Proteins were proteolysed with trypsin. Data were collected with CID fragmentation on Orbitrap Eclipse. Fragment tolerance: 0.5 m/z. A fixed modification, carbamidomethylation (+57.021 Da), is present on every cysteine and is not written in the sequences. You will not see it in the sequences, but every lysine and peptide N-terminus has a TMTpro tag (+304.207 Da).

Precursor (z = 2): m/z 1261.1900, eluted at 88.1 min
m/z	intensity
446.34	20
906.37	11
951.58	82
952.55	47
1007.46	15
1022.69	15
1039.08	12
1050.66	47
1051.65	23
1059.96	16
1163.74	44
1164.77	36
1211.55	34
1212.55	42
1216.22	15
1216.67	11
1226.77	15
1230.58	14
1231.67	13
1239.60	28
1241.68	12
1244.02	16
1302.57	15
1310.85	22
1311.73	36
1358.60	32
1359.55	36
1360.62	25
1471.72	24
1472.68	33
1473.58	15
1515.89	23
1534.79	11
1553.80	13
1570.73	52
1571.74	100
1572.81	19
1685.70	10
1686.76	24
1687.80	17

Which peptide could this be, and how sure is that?
VKDVIFGFTCANDVTAR - firm

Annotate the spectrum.
951.58: b3+; 1570.73: y14+; 952.55: b3+ 13C; 1050.66: b4+; 1163.74: b5+; 1164.77: b5+ 13C; 1211.55: y11+; 1358.60: y12+; 1471.72: y13+; 1051.65: b4+ 13C; 1310.85: b6+; 446.34: y4+; 1022.69: a4+; 1007.46: y9+; 1553.80: y14-NH3+; 906.37: y8+; 1685.70: y15+

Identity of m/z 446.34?
The ion y4+ gives the peak at m/z 446.34; it corresponds to the last 4 residues (VTAR), charge 1+.

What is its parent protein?
5-carboxymethyl-2-hydroxymuconate delta-isomerase (KY5_5724, A0A291QGK8), residues 132 to 148.

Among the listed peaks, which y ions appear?
y4, y8, y9, y11, y12, y13, y14 and y15.

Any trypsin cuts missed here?
1 found, after K2.